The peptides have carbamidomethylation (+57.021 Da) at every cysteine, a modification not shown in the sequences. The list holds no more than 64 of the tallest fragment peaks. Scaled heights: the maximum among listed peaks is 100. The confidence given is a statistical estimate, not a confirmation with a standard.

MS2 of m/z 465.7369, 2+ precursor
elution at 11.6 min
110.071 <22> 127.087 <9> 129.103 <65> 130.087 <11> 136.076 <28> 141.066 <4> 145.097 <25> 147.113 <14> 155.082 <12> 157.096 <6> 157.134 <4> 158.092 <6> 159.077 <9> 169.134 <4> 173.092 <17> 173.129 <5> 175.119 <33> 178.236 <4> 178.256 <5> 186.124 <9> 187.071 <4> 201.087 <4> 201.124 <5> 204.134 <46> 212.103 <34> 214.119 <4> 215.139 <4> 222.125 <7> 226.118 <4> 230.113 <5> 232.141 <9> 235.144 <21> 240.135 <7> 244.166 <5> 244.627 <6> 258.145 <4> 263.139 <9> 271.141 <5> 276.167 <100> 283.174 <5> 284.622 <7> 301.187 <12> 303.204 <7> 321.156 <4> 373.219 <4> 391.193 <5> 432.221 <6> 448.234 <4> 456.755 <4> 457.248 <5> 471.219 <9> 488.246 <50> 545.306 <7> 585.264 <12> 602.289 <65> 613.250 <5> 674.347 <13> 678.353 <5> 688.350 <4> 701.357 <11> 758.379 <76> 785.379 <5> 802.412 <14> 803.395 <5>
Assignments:
175.119: y1+
276.167: y2+
391.193: y3+
488.246: y4+
244.627: y4++
602.289: y5+
701.357: y6+
758.379: y7+
173.092: b2+
230.113: b3+
158.092: y1-NH3+
471.219: y4-NH3+
585.264: y5-NH3+
155.082: b2-H2O+
212.103: b3-H2O+
145.097: a2+
129.103: int GV-CO
141.066: int TG-H2O
157.096: int GV
159.077: int TG
186.124: int VN-CO
214.119: int VN
240.135: int TGV-H2O
258.145: int TGV
271.141: int GVN
Matches:
1. ATGVNPDTR (confident)
Modifications: none; Precursor mass error: +2.8 ppm; Intensity explained: 63%; Backbone bonds with an ion: 7 of 8; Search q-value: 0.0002; Neutral mass: 929.459 Da

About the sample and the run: The sample material stems from Moorella thermoacetica ATCC 39073. The sample: strain: ATCC 39073. Peptides were generated by digestion with trypsin. Tandem mass spectra were obtained on Orbitrap Fusion Lumos by means of HCD fragmentation.